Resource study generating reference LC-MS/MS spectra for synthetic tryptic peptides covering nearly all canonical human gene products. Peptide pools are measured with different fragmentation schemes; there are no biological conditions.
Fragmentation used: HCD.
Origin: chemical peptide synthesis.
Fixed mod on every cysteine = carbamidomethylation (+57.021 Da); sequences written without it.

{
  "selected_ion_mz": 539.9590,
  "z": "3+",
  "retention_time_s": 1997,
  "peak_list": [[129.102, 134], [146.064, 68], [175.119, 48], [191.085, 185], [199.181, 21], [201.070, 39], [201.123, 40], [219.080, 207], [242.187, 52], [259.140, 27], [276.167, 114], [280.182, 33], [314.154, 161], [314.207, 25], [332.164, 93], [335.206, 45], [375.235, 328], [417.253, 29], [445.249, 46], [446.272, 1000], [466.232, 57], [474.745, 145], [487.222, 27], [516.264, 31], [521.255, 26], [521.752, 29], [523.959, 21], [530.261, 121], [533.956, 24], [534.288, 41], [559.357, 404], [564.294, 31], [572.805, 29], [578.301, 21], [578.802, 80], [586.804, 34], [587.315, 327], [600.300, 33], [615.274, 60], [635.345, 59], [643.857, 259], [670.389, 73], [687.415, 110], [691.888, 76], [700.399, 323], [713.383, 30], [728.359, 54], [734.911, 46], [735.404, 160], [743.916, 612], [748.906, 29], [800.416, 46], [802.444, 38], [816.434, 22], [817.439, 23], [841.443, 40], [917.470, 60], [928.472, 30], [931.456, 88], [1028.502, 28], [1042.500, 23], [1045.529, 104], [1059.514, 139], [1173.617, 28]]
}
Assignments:
mz,ion
175.119,y1 +R
276.167,y2 +T
375.235,y3 +V
446.272,y4 +A
559.357,y5 +L
280.182,y5++
687.415,y6 +Q
802.444,y7 +D
917.470,y8 +D
1045.529,y9 +Q
1173.617,y10 +K
587.315,y10++
643.857,y11++ +L
700.399,y12++ +L
743.916,y13++ +S
219.080,b2 +MS
332.164,b3 +L
445.249,b4 +L
816.434,b7 +KQD
931.456,b8 +D
466.232,b8++
1059.514,b9 +Q
530.261,b9++
586.804,b10++ +L
259.140,y2-NH3
670.389,y6-NH3
335.206,y6-H2O++
1028.502,y9-NH3
578.802,y10-NH3++
635.345,y11-NH3++
691.888,y12-NH3++
734.911,y13-H2O++
735.404,y13-NH3++
201.070,b2-H2O
314.154,b3-H2O
521.255,b9-H2O++
521.752,b9-NH3++
191.085,a2
417.253,a4
533.956,precursor-H2O+++
534.288,precursor-NH3+++
201.123,internal SL
242.187,internal LK
314.207,internal SLL
Top hit: MSLLKQDDQLAVTR
Match confidence: 0.99
Mass error: -0.3 ppm
Intensity explained: 87%
Cleavages seen: 13 of 13